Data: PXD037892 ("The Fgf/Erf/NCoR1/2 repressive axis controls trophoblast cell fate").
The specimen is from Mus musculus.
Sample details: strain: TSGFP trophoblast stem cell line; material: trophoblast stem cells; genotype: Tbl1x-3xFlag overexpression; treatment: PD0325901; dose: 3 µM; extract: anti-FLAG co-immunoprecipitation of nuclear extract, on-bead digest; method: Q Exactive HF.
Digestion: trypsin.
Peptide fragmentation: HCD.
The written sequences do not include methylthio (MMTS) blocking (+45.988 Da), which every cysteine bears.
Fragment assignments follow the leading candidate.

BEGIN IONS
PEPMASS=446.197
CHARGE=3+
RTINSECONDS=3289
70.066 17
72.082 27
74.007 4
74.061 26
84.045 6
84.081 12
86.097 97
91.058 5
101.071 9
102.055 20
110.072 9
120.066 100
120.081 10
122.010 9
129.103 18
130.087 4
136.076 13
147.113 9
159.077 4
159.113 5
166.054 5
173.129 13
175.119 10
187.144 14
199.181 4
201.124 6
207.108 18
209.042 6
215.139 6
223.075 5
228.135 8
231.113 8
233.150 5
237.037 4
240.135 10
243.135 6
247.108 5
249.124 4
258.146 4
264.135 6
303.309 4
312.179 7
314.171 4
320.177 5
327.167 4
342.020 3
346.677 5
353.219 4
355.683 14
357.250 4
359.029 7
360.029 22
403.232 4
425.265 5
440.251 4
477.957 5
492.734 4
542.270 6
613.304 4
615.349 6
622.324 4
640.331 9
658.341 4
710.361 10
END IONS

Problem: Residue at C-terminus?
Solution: R (arginine).

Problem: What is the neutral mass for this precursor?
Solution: Computed: 1335.569 Da. Method: (m/z − 1.00728) × 3.

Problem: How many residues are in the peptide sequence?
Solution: The peptide is 11 residues long.

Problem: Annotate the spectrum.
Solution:
70.066	imm. P
72.082	imm. V
74.061	imm. T
84.045	imm. E-H2O
101.071	imm. Q
102.055	imm. E
110.072	imm. H
122.010	a1+
136.076	imm. Y
175.119	y1+
209.042	a2+
237.037	b2+
312.179	y2+
346.677	y6-H2O++
355.683	y6++
492.734	y8-NH3++
542.270	y4+
613.304	y5+
710.361	y6+

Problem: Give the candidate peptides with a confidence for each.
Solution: CSVQYPATEHR - confident

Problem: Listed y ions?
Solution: y1, y2, y4, y5 and y6.

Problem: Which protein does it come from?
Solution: Centrosomal protein of 55 kDa (Cep55, Q8BT07), residues 441 to 451.

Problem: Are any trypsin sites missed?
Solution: No missed cleavages.

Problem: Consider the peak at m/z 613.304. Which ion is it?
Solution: That's y5+ at m/z 613.304, in other words the last 5 residues (ATEHR), charge 1+.